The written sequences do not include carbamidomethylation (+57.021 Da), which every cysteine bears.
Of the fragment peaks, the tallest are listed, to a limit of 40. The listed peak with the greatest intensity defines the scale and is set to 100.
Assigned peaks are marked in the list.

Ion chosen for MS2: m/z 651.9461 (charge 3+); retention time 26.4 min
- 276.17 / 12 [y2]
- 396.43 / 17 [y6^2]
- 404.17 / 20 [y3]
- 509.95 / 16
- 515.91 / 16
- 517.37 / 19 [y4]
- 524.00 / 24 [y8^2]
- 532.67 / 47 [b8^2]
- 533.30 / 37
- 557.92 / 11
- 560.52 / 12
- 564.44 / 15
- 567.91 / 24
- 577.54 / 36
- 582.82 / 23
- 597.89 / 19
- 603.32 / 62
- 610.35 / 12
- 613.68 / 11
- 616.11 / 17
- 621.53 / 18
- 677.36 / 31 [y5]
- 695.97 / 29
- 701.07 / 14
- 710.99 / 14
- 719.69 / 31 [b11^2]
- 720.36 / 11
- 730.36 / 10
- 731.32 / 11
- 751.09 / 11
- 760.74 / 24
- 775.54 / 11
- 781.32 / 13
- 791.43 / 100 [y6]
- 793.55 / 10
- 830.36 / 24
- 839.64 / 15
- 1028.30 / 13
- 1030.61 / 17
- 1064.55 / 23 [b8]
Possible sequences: {"SCCEEQNK(fo)VNCLQTR": 0.35, "S(fo)CCEEQNKVNCLQTR": 0.25, "(fo)-SCCEEQNKVNCLQTR": 0.25}
Protein match: Afamin (AFM, P43652)
Position in protein: 191-205
Organism: Homo sapiens

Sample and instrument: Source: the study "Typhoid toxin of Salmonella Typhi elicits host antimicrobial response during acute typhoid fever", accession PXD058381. The sample was sourced from Homo sapiens. Sample details: material: blood plasma, immunodepleted of 14 abundant proteins. The proteins had been digested by trypsin. Acquisition details: instrument LTQ Orbitrap Elite, fragmentation CID. Fragment masses are of low resolution, good to about 0.5 m/z.